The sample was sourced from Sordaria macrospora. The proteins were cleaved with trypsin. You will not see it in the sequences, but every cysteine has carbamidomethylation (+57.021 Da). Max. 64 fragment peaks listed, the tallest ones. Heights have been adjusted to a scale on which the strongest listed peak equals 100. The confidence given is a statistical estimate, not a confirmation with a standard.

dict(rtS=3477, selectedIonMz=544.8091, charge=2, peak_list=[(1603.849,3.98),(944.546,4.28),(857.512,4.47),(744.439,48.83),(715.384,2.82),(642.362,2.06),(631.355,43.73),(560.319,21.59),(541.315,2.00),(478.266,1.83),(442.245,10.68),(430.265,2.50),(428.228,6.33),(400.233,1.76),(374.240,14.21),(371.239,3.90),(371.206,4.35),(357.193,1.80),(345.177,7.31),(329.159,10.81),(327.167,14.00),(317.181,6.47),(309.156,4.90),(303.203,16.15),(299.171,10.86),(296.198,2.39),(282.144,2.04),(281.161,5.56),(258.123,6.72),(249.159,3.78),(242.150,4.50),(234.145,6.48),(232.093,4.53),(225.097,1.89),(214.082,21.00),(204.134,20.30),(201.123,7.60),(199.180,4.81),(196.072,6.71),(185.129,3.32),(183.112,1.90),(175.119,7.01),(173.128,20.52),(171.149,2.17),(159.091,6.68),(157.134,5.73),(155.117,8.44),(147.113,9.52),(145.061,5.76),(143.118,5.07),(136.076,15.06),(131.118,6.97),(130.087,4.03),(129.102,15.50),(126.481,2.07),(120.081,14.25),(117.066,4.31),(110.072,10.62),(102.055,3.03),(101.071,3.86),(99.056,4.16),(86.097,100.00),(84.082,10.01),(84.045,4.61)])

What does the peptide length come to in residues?
Length: 11 residues.

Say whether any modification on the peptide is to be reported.
No, none to report.

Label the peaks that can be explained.
- y1 +K, 147.113
- y2 +G, 204.134
- y3 +V, 303.203
- y4 +A, 374.240
- y5 +W, 560.319
- y6 +A, 631.355
- y7 +I, 744.439
- b2 +GS, 145.061
- b3 +S, 232.093
- b4 +I, 345.177
- b7 +IAW, 715.384
- y1-H2O, 129.102
- y1-NH3, 130.087
- b3-H2O, 214.082
- b4-H2O, 327.167
- a2, 117.066
- a4, 317.181
- int IA-CO, 157.134
- int SI-CO, 173.128
- int SI-H2O, 183.112
- int IA, 185.129
- int SI, 201.123
- int AW, 258.123
- int AWA, 329.159
- int WAV, 357.193
- int IAW, 371.206
- int AWAV, 428.228
- int IAWA, 442.245
- imm(K-NH3), 84.082
- imm(L/I), 86.097
- imm(W), 159.091

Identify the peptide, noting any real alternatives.
GSSIIAWAVGK [99%]

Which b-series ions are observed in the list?
b2, b3, b4 and b7.

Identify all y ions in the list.
y1, y2, y3, y4, y5, y6 and y7.

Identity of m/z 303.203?
At m/z 303.203: y3, corresponding to the last 3 residues (VGK), charge 1+.